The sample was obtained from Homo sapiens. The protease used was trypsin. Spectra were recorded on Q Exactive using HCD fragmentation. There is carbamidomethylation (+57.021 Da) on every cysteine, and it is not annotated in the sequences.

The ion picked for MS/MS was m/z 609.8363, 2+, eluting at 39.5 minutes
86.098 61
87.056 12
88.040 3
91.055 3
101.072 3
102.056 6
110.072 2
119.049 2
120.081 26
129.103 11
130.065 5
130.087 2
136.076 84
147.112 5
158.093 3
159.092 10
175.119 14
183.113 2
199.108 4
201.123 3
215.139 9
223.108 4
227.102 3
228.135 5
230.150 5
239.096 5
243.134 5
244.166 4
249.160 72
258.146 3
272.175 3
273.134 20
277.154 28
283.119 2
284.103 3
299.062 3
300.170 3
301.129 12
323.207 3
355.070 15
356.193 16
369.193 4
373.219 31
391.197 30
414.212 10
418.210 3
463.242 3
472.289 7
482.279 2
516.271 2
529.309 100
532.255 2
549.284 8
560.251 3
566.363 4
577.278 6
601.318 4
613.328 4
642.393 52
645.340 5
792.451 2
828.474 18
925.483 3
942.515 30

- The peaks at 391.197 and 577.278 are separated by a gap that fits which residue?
  Here the gap is 186.081, a match for tryptophan (W) with its residue mass of 186.079.

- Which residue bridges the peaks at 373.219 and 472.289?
  The peaks are 99.070 apart, matching valine (V) with residue mass 99.068.

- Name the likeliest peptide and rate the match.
  YLNWIGVPTR
ID confidence: 0.99
Also possible: none

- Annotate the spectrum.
  175.119 = y1, 373.219 = y3, 472.289 = y4, 529.309 = y5, 642.393 = y6, 828.474 = y7, 942.515 = y8, 277.154 = b2, 391.197 = b3, 577.278 = b4, 158.093 = y1-NH3, 356.193 = y3-NH3, 560.251 = b4-NH3, 249.160 = a2, 549.284 = a4, 601.318 = prec-NH3++, 199.108 = int PT, 228.135 = int LN, 272.175 = int WI-CO, 273.134 = int NW-CO, 300.170 = int WI, 301.129 = int NW, 414.212 = int LNW, 86.098 = imm(L/I), 87.056 = imm(N), 136.076 = imm(Y), 159.092 = imm(W)